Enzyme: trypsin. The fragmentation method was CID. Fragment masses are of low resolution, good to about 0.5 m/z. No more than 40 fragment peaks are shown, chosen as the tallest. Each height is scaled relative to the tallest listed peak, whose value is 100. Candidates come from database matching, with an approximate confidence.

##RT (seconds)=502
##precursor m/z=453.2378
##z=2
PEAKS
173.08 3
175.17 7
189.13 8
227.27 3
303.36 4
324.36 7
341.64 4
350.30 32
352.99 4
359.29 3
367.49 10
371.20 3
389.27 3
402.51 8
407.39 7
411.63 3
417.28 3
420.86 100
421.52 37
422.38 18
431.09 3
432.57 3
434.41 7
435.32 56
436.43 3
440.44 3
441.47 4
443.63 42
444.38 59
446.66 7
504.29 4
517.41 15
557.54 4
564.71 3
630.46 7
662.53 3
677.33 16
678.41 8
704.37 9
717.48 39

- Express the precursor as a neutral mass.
  Applying (m/z − 1.00728) × 2 yields 904.461 Da.

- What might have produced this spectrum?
  TSSLDVQR (confidence 0.99)

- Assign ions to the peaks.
  m/z 175.17: y1+
m/z 189.13: b2+
m/z 303.36: y2+
m/z 359.29: y6++
m/z 371.20: b4-H2O+
m/z 389.27: b4+
m/z 444.38: precursor-H2O++
m/z 504.29: b5+
m/z 517.41: y4+
m/z 630.46: y5+
m/z 717.48: y6+

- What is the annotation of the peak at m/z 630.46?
  It is y5+ at m/z 630.46: the last 5 residues (LDVQR), charge 1+.

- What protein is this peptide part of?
  Dynein heavy chain 10, axonemal (CGI_10024887, K1R5R4), residues 2730 to 2737 (other genes whose proteins hold it: 1).

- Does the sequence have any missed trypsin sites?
  There are none.